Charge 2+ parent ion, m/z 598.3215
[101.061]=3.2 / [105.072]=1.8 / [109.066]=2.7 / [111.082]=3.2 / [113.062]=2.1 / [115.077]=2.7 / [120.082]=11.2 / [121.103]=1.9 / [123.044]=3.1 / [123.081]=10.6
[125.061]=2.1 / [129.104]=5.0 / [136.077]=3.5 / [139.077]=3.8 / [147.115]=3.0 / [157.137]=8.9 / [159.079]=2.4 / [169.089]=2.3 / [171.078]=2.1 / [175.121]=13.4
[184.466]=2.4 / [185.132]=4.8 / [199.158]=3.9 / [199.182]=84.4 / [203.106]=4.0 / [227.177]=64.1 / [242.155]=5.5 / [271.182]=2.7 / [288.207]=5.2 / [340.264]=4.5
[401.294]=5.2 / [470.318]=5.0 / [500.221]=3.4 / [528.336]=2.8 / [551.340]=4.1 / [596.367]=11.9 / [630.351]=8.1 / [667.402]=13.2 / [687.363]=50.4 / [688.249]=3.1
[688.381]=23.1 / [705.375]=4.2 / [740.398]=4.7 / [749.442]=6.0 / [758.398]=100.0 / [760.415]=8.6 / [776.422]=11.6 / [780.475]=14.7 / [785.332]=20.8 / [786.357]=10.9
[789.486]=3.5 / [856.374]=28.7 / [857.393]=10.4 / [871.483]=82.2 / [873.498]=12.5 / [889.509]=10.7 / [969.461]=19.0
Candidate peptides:
* LLLAGC(+57.02)S(+79.97)LLR (prob. 99%)
Backbone bonds with an ion: 6 of 9 | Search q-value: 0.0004 | Source protein: Transmembrane protein 176A (Tmem176a, Q9DCS1) | Position in protein: 36-45 | Organism: Mus musculus | Residues the ladder does not order: G5-S7
What each peak is:
mz,ion
157.137,int. LA-CO
175.121,y1
185.132,int. LA
199.182,a2
227.177,b2
271.182,y2-NH3
288.207,y2
340.264,b3
401.294,y3
470.318,y4-H3PO4
630.351,y5-H3PO4
687.363,y6-H3PO4
758.398,y7-H3PO4
785.332,y6
856.374,y7
871.483,y8-H3PO4
969.461,y8

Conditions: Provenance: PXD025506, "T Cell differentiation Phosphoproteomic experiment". Species of origin: Mus musculus. The study asks how T cell receptor, TGF-beta receptor and IL-6 receptor signals combine to shape early kinase signalling during regulatory T cell versus Th17 induction. D10.G4.1 mouse CD4+ T cells were left unactivated or stimulated for 10 min with combinations of CD3/CD28 beads, TGF-beta1 and IL-6 (four biological replicates), and phosphopeptides were quantified label-free. Conditions of this sample: strain: D10.G4.1 T cell line; material: CD4+ T cells; time: 10 min; medium: RPMI 1640 with 10% fetal bovine serum and IL-2; extract: Fe-NTA phosphopeptide enrichment of tryptic digest. The peptides come from proteins digested with trypsin. Acquired on Q Exactive HF.